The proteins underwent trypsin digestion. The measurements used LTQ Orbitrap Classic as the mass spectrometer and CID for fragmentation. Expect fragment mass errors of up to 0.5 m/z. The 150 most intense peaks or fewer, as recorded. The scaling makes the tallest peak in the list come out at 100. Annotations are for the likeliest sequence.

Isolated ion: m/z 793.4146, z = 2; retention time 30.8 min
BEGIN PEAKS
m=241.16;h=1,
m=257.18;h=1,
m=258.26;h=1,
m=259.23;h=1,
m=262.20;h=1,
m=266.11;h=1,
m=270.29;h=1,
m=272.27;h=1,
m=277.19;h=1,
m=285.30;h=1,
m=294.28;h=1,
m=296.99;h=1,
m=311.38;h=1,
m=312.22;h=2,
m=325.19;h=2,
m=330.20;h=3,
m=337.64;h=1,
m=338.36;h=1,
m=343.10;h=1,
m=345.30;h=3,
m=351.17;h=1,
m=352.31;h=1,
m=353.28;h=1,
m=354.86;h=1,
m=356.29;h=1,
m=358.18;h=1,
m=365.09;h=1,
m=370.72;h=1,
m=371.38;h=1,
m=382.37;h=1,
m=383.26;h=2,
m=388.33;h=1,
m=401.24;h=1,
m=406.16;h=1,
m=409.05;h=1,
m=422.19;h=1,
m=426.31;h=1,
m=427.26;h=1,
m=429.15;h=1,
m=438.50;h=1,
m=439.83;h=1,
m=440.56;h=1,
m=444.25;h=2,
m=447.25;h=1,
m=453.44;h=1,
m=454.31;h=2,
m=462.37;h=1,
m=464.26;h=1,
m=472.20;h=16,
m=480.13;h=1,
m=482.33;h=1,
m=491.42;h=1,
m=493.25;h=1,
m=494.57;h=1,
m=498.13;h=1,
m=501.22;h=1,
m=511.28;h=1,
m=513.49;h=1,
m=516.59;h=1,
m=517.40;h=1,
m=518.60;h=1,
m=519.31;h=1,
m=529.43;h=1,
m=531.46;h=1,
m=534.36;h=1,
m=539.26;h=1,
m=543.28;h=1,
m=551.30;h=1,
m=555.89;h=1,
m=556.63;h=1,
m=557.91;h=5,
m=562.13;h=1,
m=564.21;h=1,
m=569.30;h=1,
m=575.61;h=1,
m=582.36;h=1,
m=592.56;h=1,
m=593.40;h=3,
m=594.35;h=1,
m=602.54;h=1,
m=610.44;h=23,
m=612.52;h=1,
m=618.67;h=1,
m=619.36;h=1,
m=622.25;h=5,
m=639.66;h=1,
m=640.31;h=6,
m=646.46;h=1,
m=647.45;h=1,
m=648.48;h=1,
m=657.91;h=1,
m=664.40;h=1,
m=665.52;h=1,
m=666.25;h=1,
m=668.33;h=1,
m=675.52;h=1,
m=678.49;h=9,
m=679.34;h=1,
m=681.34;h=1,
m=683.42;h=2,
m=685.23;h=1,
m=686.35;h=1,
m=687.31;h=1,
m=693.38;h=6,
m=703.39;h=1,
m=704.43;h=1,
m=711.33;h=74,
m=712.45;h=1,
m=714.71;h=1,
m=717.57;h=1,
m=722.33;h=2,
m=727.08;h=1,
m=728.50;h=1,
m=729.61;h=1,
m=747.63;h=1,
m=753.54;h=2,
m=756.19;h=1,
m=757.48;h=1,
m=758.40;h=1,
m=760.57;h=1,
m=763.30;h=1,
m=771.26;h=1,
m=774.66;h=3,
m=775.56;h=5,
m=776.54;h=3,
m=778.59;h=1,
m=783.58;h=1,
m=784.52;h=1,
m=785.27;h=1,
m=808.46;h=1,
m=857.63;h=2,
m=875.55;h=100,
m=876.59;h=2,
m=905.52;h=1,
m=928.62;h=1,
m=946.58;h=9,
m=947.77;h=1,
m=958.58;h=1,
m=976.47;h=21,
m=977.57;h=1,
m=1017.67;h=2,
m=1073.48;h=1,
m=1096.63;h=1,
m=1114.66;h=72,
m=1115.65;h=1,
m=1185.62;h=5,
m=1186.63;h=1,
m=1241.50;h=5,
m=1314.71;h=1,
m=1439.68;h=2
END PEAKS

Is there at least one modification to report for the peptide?
The answer is no.

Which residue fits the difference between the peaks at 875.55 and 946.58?
Between the peaks lies a gap of 71.03, matching alanine (A), for which the residue mass is 71.04.

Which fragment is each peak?
  875.55 y9
  711.33 b8
  1114.66 y12
  610.44 y6
  976.47 b11
  472.20 b5
  946.58 y10
  640.31 b7
  693.38 b8-H2O
  1241.50 b14
  557.91 y12^2
  1185.62 y13
  622.25 b7-H2O
  345.30 y3
  454.31 b5-H2O
  1439.68 b16
  383.26 b4-H2O
  722.33 y15^2
  876.59 y9+i
  1115.65 y12+i
  712.45 b8+i
  977.57 b11+i
  947.77 y10+i
  1186.63 y13+i

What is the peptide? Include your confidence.
AAEEAPAAPPAPPAPTK
Conf.: firm